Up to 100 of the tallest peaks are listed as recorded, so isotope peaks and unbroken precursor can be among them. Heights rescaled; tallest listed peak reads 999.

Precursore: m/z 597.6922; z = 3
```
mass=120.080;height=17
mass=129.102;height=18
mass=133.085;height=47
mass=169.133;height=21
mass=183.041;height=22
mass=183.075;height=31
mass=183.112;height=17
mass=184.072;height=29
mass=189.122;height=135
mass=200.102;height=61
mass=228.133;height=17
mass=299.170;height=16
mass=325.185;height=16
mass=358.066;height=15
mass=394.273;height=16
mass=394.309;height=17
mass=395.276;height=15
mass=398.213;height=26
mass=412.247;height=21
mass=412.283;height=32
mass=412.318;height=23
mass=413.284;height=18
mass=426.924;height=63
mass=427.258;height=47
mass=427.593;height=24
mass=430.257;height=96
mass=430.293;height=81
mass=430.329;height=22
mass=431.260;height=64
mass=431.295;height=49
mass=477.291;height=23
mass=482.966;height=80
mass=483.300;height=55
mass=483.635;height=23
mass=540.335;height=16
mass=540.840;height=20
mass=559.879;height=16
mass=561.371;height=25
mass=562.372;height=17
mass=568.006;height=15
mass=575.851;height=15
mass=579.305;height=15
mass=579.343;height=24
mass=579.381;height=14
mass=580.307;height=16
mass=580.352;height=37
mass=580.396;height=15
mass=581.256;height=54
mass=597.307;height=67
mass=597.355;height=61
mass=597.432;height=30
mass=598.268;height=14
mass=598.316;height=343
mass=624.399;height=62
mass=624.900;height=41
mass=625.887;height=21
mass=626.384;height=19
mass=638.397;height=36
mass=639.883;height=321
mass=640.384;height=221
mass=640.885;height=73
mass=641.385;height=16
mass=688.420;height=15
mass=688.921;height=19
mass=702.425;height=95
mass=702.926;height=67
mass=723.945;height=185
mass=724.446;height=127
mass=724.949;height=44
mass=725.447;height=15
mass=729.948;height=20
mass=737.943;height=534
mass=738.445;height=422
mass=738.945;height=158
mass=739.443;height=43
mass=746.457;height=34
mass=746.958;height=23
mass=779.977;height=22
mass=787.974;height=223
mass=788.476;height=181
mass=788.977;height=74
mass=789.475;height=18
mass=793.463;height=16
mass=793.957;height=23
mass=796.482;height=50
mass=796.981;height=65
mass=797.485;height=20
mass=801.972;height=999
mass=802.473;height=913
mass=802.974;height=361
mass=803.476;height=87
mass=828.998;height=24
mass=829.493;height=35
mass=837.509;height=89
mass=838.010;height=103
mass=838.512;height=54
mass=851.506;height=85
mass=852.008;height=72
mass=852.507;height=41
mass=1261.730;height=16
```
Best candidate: AQELLRVLRAQPVQVA
Confidence: almost certain
Other possibilities: -
Calculated mass: 1790.0527 Da | Precursor mass error: +1.2 ppm | Backbone bonds with an ion: 7 of 15 | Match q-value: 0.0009 | Protein: Gelsolin (GSN, P06396) | Position in protein: 618-633 | Residues whose order the peaks leave open: A1-Q2, E3-R9, P12-V13
Marked peaks: y2 +VA = 189.122 | y14^2+ = 796.482 | b2 +AQ = 200.102 | b9^2+ = 540.335 | b10^2+ +A = 575.851 | b11^2+ +Q = 639.883 | b13^2+ +PV = 737.943 | b14^2+ +Q = 801.972 | b15^2+ +V = 851.506 | y3-18 = 299.170 | y14-17^2+ = 787.974 | b2-17 = 183.075 | b11-17 = 1261.730 | VQ internal = 228.133 | QPV internal = 325.185 | b9^2+ M+1 = 540.840 | b11^2+ M+1 = 640.384 | b11^2+ M+2 = 640.885 | b11^2+ M+3 = 641.385 | b13^2+ M+1 = 738.445 | b13^2+ M+2 = 738.945 | b13^2+ M+3 = 739.443 | y14-17^2+ M+1 = 788.476 | y14-17^2+ M+2 = 788.977 | y14-17^2+ M+3 = 789.475 | y14^2+ M+1 = 796.981 | y14^2+ M+2 = 797.485 | b14^2+ M+1 = 802.473 | b14^2+ M+2 = 802.974 | b14^2+ M+3 = 803.476 | b15^2+ M+1 = 852.008 | b15^2+ M+2 = 852.507

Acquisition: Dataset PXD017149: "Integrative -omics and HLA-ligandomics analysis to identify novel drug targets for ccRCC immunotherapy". The sample derives from Homo sapiens. The sample: material: tumor tissue; clinical group: clear cell renal cell carcinoma; extract: HLA class II peptides (Tü39 and L243 immunoprecipitation). No enzymatic digestion preceded the measurement of these peptides. Acquisition details: instrument LTQ Orbitrap, fragmentation HCD.